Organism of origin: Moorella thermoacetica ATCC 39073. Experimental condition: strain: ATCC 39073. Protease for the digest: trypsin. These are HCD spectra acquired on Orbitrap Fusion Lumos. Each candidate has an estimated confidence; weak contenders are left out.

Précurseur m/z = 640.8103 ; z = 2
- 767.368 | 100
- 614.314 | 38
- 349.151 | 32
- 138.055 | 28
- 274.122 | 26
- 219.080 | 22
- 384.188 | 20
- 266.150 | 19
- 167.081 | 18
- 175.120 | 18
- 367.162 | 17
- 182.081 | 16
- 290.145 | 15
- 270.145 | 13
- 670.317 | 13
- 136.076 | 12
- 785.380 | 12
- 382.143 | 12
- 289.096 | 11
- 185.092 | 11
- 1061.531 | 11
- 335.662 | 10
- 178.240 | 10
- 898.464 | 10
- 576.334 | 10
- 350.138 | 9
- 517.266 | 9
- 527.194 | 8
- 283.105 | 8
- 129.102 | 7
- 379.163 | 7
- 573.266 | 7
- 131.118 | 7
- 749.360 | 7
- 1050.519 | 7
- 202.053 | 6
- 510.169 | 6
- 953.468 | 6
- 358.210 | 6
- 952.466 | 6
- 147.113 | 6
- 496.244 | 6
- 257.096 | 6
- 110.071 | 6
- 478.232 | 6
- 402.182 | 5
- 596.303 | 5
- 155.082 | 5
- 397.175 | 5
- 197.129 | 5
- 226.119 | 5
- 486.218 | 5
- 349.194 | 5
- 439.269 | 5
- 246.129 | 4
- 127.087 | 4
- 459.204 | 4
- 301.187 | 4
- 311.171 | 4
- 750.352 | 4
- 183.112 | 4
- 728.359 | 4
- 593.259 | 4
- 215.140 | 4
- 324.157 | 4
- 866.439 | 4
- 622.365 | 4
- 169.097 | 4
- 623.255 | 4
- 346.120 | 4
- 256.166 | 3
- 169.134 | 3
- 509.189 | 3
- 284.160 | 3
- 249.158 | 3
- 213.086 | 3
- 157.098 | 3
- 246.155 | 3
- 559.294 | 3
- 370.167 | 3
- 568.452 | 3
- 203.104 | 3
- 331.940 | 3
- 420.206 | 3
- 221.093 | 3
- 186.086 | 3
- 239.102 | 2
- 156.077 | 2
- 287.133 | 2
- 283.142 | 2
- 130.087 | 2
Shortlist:
1. ETPSVPPPADDR [0.99]
Elemental formula: C54H85N15O21
Monoisotopic mass: 1279.6044 Da
Mass error: +1.3 ppm
Intensity explained: 32%
Backbone bonds with an ion: 8 of 11
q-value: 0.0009
Neutral mass: 1279.606 Da
What each peak is: 175.120 y1, 290.145 y2, 573.266 y5, 670.317 y6, 335.662 y6++, 767.368 y7, 384.188 y7++, 866.439 y8, 953.468 y9, 1050.519 y10, 749.360 y7-H2O, 750.352 y7-NH3, 213.086 b2-H2O, 397.175 b4-H2O, 496.244 b5-H2O, 203.104 a2, 266.150 internal PPA, 284.160 internal PSV, 478.232 internal PPPAD, 593.259 internal PPPADD